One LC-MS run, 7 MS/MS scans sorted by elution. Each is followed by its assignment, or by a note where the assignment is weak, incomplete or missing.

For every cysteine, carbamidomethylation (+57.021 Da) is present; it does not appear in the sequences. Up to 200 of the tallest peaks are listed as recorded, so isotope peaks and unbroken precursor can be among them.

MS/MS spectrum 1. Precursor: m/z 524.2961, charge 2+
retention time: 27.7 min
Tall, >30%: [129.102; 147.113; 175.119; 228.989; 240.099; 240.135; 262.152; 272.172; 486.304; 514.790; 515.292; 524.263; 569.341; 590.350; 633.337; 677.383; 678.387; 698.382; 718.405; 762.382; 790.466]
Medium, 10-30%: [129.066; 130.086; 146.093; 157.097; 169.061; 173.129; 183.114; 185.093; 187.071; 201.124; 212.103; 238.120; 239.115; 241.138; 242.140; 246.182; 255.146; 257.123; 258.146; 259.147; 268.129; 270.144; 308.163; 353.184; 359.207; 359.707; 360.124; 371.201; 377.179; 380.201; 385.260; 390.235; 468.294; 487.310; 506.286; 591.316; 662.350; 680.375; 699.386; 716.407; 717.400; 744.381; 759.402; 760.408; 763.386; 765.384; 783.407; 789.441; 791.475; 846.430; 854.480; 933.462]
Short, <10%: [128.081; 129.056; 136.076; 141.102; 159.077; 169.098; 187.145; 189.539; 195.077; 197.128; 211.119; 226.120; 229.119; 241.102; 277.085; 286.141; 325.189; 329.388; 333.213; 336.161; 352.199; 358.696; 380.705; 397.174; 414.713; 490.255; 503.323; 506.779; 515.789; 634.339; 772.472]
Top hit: QQLSSLGSVK via the M+1 peak
Confidence: high
Matched intensity: 35%
Fragment ions: 677.383 y(7), 240.135 int. SLG-H2O, 240.099 b(2)-NH3, 514.790 prec-H2O(2+), 790.466 y(8), 147.113 y(1), 129.102 y(1)-H2O, 590.350 y(6), 678.387 y(7) M+1, 515.292 prec-H2O(2+) M+1, 241.138 int. SLG-H2O M+1, 390.235 y(4), 239.115 b(2)-H2O, 246.182 y(2), 791.475 y(8) M+1, 130.086 y(1)-NH3, 258.146 int. SLG, 783.407 b(8)-H2O, 257.123 b(2), 353.184 b(3)-NH3, 242.140 int. SLG-H2O M+2, 503.323 y(5), 333.213 y(3), 241.102 b(2)-NH3 M+1, 515.789 prec-H2O(2+) M+2, 352.199 b(3)-H2O

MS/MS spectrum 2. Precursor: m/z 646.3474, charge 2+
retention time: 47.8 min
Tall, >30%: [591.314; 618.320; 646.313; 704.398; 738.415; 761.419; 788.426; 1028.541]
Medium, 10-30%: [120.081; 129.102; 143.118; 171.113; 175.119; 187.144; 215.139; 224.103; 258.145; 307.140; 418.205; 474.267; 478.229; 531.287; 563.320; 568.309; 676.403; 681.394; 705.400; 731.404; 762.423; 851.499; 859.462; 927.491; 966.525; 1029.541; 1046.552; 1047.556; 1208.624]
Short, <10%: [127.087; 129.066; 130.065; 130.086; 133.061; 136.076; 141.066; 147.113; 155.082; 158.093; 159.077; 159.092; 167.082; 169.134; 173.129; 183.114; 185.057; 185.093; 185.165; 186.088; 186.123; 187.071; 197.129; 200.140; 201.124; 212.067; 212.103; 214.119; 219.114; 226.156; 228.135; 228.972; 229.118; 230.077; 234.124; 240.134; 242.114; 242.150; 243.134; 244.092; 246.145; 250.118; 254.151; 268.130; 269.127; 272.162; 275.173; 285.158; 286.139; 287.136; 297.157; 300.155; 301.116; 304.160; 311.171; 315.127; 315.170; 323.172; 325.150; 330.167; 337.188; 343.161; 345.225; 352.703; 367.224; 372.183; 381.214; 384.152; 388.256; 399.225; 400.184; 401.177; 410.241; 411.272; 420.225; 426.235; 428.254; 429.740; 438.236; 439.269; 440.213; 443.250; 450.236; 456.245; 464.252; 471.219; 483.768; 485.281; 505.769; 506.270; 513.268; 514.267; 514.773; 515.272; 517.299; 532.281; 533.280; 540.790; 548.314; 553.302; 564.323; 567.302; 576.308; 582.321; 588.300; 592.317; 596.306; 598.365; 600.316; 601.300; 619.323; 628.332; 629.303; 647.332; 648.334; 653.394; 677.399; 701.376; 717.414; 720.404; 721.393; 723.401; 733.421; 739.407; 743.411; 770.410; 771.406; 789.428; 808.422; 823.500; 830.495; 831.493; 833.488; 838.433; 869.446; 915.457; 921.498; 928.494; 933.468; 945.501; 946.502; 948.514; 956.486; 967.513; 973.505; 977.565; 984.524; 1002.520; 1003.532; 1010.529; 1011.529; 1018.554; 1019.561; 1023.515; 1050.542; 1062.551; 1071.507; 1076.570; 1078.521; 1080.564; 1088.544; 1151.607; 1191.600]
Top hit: K(me)DGYIIGPSTIGG
Confidence: low
Competing matches: KD(me)GYIIGPSTIGG [very low]
Fragment ions for the leading candidate: 704.398 b(6), 761.419 b(7), 1028.541 b(10)-H2O, 591.314 b(5), 1046.552 b(10), 563.320 a(5), 1029.541 b(10)-H2O M+1, 927.491 b(9)-H2O, 762.423 b(7) M+1, 705.400 b(6) M+1, 224.103 int. GPS-H2O, 478.229 b(4), 676.403 a(6), 258.145 b(2), 1047.556 b(10) M+1, 945.501 b(9), 136.076 imm Y, 133.061 y(2), 381.214 b(7)(2+), 246.145 y(3), 268.130 int. PST-H2O, 592.317 b(5) M+1, 1018.554 a(10), 450.236 a(4), 514.773 b(10)-H2O(2+), 286.139 int. PST, 343.161 int. GPST, 588.300 y(7), 928.494 b(9)-H2O M+1, 240.134 b(2)-H2O, 456.245 int. PSTIG, 315.170 b(3), 464.252 b(9)-H2O(2+), 515.272 b(10)-H2O(2+) M+1, 564.323 a(5) M+1, 733.421 a(7), 228.135 y(3)-H2O, 946.502 b(9) M+1, 513.268 y(6)-H2O, 297.157 b(3)-H2O, 600.316 b(12)-NH3(2+), 399.225 int. PSTI, 242.114 int. GPS, 352.703 b(6)(2+), 429.740 b(8)(2+), 1019.561 a(10) M+1, 743.411 b(7)-H2O, 514.267 y(6)-H2O M+1, 254.151 int. TIG-H2O, 272.162 int. TIG

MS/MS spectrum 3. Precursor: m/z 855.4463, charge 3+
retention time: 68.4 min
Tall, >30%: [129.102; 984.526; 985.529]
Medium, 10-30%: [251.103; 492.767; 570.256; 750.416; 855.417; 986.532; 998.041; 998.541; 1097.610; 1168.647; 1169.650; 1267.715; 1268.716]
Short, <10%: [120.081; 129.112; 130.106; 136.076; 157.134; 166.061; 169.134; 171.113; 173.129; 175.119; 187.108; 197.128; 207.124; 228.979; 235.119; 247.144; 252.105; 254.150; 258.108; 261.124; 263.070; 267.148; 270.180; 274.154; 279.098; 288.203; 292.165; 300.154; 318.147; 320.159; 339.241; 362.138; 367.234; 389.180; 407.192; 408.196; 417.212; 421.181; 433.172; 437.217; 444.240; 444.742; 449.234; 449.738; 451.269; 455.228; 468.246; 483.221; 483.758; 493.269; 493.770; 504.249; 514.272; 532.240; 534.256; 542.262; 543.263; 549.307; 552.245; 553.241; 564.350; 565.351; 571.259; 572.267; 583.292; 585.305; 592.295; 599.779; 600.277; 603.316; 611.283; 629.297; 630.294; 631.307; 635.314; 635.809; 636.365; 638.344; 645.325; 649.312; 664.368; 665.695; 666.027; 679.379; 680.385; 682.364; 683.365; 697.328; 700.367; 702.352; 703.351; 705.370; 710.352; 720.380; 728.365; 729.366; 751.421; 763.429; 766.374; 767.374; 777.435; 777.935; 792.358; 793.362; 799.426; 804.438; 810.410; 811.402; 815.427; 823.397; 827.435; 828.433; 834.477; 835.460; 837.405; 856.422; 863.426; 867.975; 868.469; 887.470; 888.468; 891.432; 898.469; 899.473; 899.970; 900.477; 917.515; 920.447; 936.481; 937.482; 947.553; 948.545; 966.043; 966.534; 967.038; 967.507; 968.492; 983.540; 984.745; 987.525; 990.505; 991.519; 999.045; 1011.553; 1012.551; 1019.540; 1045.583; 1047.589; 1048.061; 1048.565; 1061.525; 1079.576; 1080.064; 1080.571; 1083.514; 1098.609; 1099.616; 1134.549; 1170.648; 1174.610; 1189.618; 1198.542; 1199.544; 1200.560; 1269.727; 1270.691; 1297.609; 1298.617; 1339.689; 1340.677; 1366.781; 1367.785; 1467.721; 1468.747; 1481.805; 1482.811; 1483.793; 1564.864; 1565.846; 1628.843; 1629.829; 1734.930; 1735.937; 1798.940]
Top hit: DYKYPVGLMDVIAIPHADLYLR via the M+2 peak
Confidence: fairly high
Matched intensity: 51%
Fragment ions: 984.526 y(8), 985.529 y(8) M+1, 570.256 b(4), 1168.647 y(10), 492.767 y(8)(2+), 1169.650 y(10) M+1, 1097.610 y(9), 251.103 a(2), 750.416 y(6), 986.532 y(8) M+2, 564.350 y(4), 444.240 y(7)(2+), 493.269 y(8)(2+) M+1, 552.245 b(4)-H2O, 571.259 b(4) M+1, 1098.609 y(9) M+1, 407.192 b(3), 136.076 imm Y, 887.470 y(7), 175.119 y(1), 235.119 int. PH, 542.262 a(4), 169.134 int. PV-CO, 292.165 int. YK, 254.150 int. PVG, 751.421 y(6) M+1, 679.379 y(5), 444.742 y(7)(2+) M+1, 279.098 b(2), 766.374 b(6), 389.180 b(3)-H2O, 888.468 y(7) M+1, 367.234 int. PVGL, 967.507 y(8)-NH3, 1170.648 y(10) M+2, 197.128 int. PV, 451.269 y(3), 936.481 b(8), 680.385 y(5) M+1, 483.758 y(8)-H2O(2+), 493.770 y(8)(2+) M+2, 565.351 y(4) M+1, 1099.616 y(9) M+2, 455.228 int. YKY, 823.397 b(7), 261.124 int. YP, 549.307 y(9)(2+), 207.124 int. PH-CO, 767.374 b(6) M+1, 300.154 int. ADL, 252.105 a(2) M+1, 697.328 int. PHADLY, 171.113 int. GL, 129.112 imm R, 543.263 a(4) M+1, 421.181 int. PHAD, 437.217 int. HADL, 417.212 int. YPVG, 572.267 b(4) M+2, 937.482 b(8) M+1, 288.203 y(2), 270.180 int. VGL, 408.196 b(3) M+1

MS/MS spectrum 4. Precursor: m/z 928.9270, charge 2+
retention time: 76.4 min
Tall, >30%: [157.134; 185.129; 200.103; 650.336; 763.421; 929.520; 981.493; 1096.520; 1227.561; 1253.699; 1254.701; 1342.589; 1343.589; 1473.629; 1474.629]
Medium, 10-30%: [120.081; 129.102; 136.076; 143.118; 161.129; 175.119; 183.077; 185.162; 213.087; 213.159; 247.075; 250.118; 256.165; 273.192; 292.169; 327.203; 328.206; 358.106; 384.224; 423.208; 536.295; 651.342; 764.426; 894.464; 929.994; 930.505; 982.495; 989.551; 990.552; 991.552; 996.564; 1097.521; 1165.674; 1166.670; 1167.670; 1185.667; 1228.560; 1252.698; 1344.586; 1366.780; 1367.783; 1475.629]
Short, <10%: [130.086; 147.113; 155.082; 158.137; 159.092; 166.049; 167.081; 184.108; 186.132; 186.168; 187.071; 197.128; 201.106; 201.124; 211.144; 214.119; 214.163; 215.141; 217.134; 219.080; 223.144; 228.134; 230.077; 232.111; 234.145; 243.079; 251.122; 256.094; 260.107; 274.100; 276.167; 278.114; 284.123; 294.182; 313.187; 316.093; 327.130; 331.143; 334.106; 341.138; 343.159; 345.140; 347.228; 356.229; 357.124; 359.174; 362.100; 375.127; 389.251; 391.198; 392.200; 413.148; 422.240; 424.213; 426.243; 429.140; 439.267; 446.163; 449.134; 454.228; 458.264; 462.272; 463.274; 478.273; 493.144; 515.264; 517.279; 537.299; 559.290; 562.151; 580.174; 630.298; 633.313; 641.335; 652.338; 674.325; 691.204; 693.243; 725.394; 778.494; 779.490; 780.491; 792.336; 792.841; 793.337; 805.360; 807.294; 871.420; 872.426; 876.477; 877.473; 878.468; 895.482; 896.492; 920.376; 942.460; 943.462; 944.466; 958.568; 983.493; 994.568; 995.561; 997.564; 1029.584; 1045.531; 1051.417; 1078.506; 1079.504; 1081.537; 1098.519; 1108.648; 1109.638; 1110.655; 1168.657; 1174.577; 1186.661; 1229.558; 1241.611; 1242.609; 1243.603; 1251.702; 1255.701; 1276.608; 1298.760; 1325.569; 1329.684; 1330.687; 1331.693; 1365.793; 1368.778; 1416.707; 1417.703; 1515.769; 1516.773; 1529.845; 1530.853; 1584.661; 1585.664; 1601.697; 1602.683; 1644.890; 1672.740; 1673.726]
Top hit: unassigned

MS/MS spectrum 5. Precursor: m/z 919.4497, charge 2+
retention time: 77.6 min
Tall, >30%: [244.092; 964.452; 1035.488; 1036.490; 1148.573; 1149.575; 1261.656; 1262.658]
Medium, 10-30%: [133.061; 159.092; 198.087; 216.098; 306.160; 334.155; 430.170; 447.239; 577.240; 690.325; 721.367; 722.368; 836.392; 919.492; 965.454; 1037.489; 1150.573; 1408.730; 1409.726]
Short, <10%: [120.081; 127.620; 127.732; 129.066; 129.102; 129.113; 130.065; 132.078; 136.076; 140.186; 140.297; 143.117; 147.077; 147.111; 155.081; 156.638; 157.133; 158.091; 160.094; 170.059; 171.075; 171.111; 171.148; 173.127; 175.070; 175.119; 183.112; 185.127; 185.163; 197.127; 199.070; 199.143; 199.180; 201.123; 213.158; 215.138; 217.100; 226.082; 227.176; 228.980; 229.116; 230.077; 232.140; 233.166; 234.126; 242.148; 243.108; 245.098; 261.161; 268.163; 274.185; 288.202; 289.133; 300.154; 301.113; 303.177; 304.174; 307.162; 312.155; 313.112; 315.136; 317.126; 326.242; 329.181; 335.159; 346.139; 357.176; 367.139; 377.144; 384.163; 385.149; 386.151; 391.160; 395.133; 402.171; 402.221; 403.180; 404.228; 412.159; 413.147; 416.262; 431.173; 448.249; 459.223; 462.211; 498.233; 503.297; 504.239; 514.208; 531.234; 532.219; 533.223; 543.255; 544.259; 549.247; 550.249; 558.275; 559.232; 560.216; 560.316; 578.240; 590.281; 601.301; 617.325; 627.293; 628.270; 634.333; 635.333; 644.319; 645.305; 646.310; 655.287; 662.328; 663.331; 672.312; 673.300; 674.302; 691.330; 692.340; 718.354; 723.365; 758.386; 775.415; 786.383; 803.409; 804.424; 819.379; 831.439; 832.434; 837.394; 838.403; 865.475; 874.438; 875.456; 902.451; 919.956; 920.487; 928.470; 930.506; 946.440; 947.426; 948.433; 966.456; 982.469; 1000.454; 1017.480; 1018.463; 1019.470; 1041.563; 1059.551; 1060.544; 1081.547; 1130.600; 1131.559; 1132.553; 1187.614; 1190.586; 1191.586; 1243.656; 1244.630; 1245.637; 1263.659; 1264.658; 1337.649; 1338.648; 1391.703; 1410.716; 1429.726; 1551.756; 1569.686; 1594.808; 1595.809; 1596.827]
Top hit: NQ(deam)WFLIAQDSMSLAGR
Confidence: medium
Competing matches: N(deam)QWFLIAQDSMSLAGR [very low]
Fragment ions for the leading candidate: 1035.488 y(10), 1148.573 y(11), 244.092 b(2), 1036.490 y(10) M+1, 1261.656 y(12), 1149.575 y(11) M+1, 1262.658 y(12) M+1, 964.452 y(9), 721.367 y(7), 430.170 b(3), 1408.730 y(13), 159.092 imm W, 1409.726 y(13) M+1, 334.155 int. WF, 836.392 y(8), 577.240 b(4), 965.454 y(9) M+1, 690.325 b(5), 306.160 int. WF-CO, 1037.489 y(10) M+2, 216.098 a(2), 447.239 int. WFL, 1150.573 y(11) M+2, 722.368 y(7) M+1, 175.119 y(1), 1263.659 y(12) M+2, 303.177 y(3), 120.081 imm F, 232.140 y(2), 549.247 a(4), 837.394 y(8) M+1, 1595.809 y(14) M+1, 662.328 a(5), 578.240 b(4) M+1, 1594.808 y(14), 431.173 b(3) M+1, 503.297 y(5), 129.066 int. AG, 691.330 b(5) M+1, 947.426 y(9)-NH3, 245.098 b(2) M+1, 199.180 int. LI-CO, 1018.463 y(10)-NH3, 261.161 int. FL, 634.333 y(6), 673.300 b(5)-NH3, 560.216 b(4)-NH3, 412.159 b(3)-H2O, 201.123 int. SL, 416.262 y(4), 335.159 int. WF M+1, 550.249 a(4) M+1, 413.147 b(3)-NH3, 966.456 y(9) M+2, 227.176 int. LI, 1017.480 y(10)-H2O, 946.440 y(9)-H2O, 226.082 b(2)-H2O, 803.409 b(6), 775.415 a(6), 1244.630 y(12)-NH3, 307.162 int. WF-CO M+1, 672.312 b(5)-H2O, 663.331 a(5) M+1, 948.433 y(9)-NH3 M+1, 233.166 int. FL-CO, 723.365 y(7) M+2, 838.403 y(8) M+2, 1019.470 y(10)-NH3 M+1, 559.232 b(4)-H2O, 160.094 imm W M+1, 158.091 y(1)-NH3, 674.302 b(5)-NH3 M+1, 1245.637 y(12)-NH3 M+1, 786.383 b(6)-NH3, 1391.703 y(13)-NH3, 173.127 int. SL-CO, 874.438 b(7), 635.333 y(6) M+1, 185.127 int. IA, 1243.656 y(12)-H2O, 217.100 a(2) M+1, 157.133 int. IA-CO, 1264.658 y(12) M+3, 183.112 int. SL-H2O, 242.148 int. LAG, 329.181 int. SLAG, 129.113 imm R

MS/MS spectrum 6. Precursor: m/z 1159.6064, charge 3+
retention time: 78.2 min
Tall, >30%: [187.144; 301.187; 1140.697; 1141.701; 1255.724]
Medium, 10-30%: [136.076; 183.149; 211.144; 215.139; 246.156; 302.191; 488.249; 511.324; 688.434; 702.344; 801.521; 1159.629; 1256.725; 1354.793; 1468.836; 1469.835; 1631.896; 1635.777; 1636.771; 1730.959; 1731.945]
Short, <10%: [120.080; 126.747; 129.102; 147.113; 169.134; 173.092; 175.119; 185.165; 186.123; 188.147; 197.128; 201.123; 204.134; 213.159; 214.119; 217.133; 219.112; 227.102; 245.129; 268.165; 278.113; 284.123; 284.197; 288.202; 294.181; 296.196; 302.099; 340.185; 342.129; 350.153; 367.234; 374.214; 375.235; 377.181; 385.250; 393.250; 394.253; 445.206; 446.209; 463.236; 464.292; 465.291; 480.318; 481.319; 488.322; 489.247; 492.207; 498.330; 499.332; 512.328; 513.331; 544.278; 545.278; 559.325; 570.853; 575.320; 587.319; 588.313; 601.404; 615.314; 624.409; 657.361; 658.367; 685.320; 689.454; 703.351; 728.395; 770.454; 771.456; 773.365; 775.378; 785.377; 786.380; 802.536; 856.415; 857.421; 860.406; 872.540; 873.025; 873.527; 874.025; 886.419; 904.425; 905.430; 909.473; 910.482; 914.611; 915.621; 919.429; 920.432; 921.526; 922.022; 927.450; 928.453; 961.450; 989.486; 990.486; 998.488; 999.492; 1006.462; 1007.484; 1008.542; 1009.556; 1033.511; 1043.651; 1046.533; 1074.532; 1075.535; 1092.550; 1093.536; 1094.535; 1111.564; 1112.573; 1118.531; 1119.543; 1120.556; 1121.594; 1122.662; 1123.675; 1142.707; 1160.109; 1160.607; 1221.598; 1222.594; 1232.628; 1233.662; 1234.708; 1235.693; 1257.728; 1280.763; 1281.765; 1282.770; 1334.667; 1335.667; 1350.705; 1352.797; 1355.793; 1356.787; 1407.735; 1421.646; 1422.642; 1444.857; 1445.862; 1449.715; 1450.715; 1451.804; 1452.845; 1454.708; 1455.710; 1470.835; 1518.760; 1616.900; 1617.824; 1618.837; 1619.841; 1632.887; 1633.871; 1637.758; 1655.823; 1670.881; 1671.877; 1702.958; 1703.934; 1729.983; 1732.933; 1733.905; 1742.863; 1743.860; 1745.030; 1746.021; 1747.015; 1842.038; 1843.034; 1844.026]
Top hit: VLSTDEKEGLFLDGEPLYNVDPELLSLLSLR via the M+2 peak
Confidence: fairly high
Matched intensity: 39%
Fragment ions: 1140.697 y(10), 1255.724 y(11), 1141.701 y(10) M+1, 1256.725 y(11) M+1, 1468.836 y(13), 1354.793 y(12), 1469.835 y(13) M+1, 688.434 y(6), 1631.896 y(14), 702.344 int. PLYNVD, 488.249 int. PLYN, 801.521 y(7), 136.076 imm Y, 1142.707 y(10) M+2, 1632.887 y(14) M+1, 120.080 imm F, 914.611 y(8), 587.319 int. PLYNV, 1355.793 y(12) M+1, 175.119 y(1), 185.165 a(2), 1842.038 y(16), 213.159 b(2), 375.235 y(3), 921.526 y(16)(2+), 1843.034 y(16) M+1, 1257.728 y(11) M+2, 922.022 y(16)(2+) M+1, 1470.835 y(13) M+2, 570.853 y(10)(2+), 1043.651 y(9), 488.322 y(4), 703.351 int. PLYNVD M+1, 601.404 y(5), 492.207 int. YNVD, 1451.804 y(13)-NH3, 340.185 int. EPL, 489.247 int. PLYN M+1, 915.621 y(8) M+1, 284.123 int. GEP, 302.099 int. DGE, 1844.026 y(16) M+2, 342.129 int. DPE, 377.181 int. YNV, 1356.787 y(12) M+2, 288.202 y(2)

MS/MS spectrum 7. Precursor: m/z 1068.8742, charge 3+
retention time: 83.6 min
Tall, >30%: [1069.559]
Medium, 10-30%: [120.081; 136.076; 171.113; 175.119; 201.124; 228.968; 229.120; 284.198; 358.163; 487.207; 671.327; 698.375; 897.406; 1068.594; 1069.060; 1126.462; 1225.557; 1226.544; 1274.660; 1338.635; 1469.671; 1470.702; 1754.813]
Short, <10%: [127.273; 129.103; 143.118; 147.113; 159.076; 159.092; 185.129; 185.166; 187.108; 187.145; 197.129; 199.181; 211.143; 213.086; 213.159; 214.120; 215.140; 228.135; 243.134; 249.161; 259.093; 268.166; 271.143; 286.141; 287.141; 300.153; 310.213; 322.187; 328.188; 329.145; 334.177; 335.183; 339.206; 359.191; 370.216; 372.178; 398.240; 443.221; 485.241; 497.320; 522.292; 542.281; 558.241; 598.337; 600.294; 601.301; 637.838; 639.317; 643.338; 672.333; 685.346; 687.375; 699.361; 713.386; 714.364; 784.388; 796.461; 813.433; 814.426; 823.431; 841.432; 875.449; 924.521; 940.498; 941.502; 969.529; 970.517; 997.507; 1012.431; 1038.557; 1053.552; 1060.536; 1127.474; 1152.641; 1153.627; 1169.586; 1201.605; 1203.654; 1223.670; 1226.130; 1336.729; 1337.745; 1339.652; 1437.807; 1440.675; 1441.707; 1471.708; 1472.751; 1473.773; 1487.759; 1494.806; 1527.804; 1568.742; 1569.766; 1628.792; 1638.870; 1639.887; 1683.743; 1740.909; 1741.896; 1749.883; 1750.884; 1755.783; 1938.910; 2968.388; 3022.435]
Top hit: no reliable match

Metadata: The sample: organism: Metallosphaera javensis; material: whole cells; treatment: none (host monoculture). The protease used was trypsin. Acquisition: HCD on Orbitrap Exploris 480.